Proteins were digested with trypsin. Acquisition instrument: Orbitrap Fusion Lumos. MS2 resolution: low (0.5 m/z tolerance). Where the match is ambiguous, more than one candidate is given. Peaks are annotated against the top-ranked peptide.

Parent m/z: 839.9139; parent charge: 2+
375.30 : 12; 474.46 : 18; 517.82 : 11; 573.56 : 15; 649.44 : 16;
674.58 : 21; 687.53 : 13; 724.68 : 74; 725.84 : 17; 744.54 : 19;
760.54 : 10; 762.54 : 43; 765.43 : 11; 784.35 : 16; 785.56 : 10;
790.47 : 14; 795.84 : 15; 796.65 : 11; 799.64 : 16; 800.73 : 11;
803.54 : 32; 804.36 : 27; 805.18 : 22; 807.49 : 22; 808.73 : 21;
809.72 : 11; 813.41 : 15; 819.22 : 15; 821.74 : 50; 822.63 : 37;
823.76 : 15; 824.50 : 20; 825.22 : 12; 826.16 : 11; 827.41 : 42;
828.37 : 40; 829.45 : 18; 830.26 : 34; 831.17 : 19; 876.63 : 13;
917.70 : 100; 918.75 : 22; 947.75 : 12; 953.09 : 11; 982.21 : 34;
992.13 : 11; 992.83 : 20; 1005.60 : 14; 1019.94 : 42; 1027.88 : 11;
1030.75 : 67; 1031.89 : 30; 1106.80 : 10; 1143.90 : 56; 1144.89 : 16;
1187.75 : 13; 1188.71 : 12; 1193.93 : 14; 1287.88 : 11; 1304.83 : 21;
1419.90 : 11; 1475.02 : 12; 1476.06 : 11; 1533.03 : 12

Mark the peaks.
375.30  y3 +DLK
474.46  y4 +V
573.56  y5 +V
674.58  y6 +T
803.54  y7 +E
917.70  y8 +N
1030.75  y9 +I
1143.90  y10 +L
1475.02  y13 +SDE
649.44  b6
762.54  b7 +I
876.63  b8 +N
1005.60  b9 +E
1304.83  b12 +TVV
1419.90  b13 +D
1533.03  b14 +L
744.54  b7-H2O
1187.75  b11-H2O
918.75  y8 13C
1031.89  y9 13C
1144.89  y10 13C
1476.06  y13 13C

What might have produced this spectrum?
- GM[Oxidation]SDELINETVVDLK (confidence 99%)